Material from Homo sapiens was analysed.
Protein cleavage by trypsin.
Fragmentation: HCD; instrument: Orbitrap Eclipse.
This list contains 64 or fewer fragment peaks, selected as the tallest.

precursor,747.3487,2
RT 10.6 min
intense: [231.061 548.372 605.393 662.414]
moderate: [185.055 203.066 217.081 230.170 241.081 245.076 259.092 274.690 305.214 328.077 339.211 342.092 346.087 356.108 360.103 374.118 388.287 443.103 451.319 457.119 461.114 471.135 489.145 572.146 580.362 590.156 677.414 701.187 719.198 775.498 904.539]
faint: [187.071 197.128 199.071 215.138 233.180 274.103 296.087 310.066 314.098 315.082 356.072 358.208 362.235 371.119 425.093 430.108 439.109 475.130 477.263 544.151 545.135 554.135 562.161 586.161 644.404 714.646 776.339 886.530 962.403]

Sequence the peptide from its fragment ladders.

The 2+ precursor ion, m/z 747.3487, has neutral mass 1492.683 Da.

The y ions, taken from the C-terminus, build up from water plus a proton (19.018):
y1 451.319: +432.301 = K(+304.21)
y2 548.372: +97.053 = P
y3 605.393: +57.021 = G
y4 662.414: +57.021 = G
y5 775.498: +113.084 = L/I
y6 904.539: +129.041 = E
Difference between MH+ and the last y ion: 589.15 = residues left unassigned

Stepping through the b ions from the N-terminus, beginning from a proton (1.007):
b2 231.061: +230.054 = maybe D + D
b3 346.087: +115.026 = D
b4 461.114: +115.027 = D
b5 590.156: +129.042 = E
b6 719.198: +129.042 = E

These singly charged ions give only part of the sequence: [230.054 Da]DDEELGGPK[TMTpro]. I and L are not distinguished.

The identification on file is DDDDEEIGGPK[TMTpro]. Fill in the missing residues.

DD accounts for the 230.054 gap (calc. 230.054).
Whole peptide: calculated 1492.685 Da, measured 1492.683.

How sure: 99%
Matched peaks: a2 at 203.07 | internal DE-CO at 217.08 | b2 at 231.06 | internal EE-H2O at 241.08 | internal DE at 245.08 | internal EE at 259.09 | cleaved tag at 305.21 | b3-H2O at 328.08 | internal DDE-H2O at 342.09 | b3 at 346.09 | internal DEE-H2O at 356.11 | internal DDE at 360.10 | internal DEE at 374.12 | b4-H2O at 443.10 | y1 at 451.32 | b4 at 461.11 | internal DDDE at 475.13 | internal DDEE at 489.15 | y2 at 548.37 | a5 at 562.16 | b5-H2O at 572.15 | b5 at 590.16 | y3 at 605.39 | y4-H2O at 644.40 | y4 at 662.41 | b6-H2O at 701.19 | b6 at 719.20 | y5 at 775.50 | y6-H2O at 886.53 | y6 at 904.54